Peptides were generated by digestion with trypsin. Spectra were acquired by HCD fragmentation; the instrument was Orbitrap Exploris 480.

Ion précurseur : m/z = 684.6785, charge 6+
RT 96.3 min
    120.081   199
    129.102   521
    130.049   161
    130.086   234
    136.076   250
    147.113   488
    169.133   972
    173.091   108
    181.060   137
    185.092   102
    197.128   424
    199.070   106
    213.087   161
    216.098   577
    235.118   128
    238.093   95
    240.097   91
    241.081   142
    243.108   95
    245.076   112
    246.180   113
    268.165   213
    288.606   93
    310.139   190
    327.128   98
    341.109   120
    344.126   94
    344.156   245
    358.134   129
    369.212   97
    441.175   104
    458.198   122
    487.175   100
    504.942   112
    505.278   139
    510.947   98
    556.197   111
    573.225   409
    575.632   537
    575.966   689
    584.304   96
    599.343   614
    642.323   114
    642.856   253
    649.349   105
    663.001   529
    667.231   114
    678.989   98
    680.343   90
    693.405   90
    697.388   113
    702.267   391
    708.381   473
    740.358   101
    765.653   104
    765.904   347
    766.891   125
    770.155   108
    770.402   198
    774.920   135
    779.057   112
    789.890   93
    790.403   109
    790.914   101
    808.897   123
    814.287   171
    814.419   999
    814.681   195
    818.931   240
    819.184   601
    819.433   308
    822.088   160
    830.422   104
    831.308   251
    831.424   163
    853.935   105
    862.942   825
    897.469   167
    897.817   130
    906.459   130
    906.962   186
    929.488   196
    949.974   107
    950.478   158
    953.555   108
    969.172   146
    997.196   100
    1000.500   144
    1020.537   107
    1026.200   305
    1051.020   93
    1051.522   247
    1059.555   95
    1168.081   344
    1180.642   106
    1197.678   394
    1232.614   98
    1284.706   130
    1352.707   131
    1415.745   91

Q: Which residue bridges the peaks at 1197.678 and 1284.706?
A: The gap equals 87.028 and corresponds to serine (S), which has a residue mass of 87.032.

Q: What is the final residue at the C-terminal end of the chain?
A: K, lysine.

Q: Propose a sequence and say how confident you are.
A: SQQNDEEPVATSQLLKPHTTSSPPDMSPFFLRQYVK
Match confidence: 99%

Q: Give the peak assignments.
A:
mz,ion
147.113,y1
246.180,y2
693.405,y5
953.555,y7
1197.678,y9
599.343,y9^2
1284.706,y10
642.856,y10^2
1415.745,y11
708.381,y11^2
814.419,y13^2
862.942,y14^2
575.632,y14^3
906.459,y15^2
949.974,y16^2
1000.500,y17^2
1051.020,y18^2
1168.081,y20^2
779.057,y20^3
1026.200,y27^3
216.098,b2
344.156,b3
458.198,b4
573.225,b5
702.267,b6
831.308,b7
129.102,y1-H2O
130.086,y1-NH3
1180.642,y9-NH3
853.935,y14-H2O^2
199.070,b2-NH3
327.128,b3-NH3
441.175,b4-NH3
556.197,b5-NH3
814.287,b7-NH3
169.133,PV-CO internal
173.091,AT internal
185.092,SP internal
197.128,PV internal
213.087,PD internal
235.118,PH internal
243.108,QN internal
245.076,DE internal
268.165,PVA internal
310.139,PPD internal
344.126,PDM internal
358.134,QND internal
369.212,PVAT internal
487.175,QNDE internal
505.278,PFFL internal
584.304,PVATSQ internal
120.081,immonium F
136.076,immonium Y
575.966,y14^3 isotope
906.962,y15^2 isotope
950.478,y16^2 isotope

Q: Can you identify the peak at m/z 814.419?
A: The ion y13^2 gives the peak at m/z 814.419; it corresponds to the last 13 residues (PDMSPFFLRQYVK), charge 2+.

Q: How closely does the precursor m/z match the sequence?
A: The calculated m/z is 684.6757, so the error is +4.1 ppm.

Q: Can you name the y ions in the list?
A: y1, y2, y5, y7, y9, y10, y11, y13, y14, y15, y16, y17, y18, y20 and y27.